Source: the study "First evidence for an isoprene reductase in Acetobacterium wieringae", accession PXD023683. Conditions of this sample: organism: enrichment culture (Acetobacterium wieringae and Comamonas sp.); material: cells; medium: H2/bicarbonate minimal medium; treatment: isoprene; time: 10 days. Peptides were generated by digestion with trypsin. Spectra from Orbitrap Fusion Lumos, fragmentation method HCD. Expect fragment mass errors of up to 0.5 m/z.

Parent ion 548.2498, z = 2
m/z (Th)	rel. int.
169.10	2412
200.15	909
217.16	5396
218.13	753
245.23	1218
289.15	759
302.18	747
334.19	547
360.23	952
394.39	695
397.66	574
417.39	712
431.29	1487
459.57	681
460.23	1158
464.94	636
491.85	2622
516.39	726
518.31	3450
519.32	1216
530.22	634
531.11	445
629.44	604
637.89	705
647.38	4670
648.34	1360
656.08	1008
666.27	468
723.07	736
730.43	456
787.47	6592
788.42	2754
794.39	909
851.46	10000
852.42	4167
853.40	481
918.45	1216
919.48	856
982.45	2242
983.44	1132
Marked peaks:
289.15: y3
360.23: y4
431.29: y5
518.31: y6
647.38: y7
794.39: y8
397.66: y8++
851.46: y9
982.45: y10
491.85: y10++
245.23: b2
302.18: b3
629.44: y7-H2O
417.39: y9-H2O++
217.16: a2
519.32: y6 iso1
648.34: y7 iso1
852.42: y9 iso1
983.44: y10 iso1
Top candidate: IMGM[Oxidation]ESAAGGR [firm]
Molecular formula: C42H74N14O16S2
Calculated mass: 1094.4849 Da
Precursor error: +0.2 ppm
Intensity explained: 64%
Order not fixed by the main ion series: G9-R11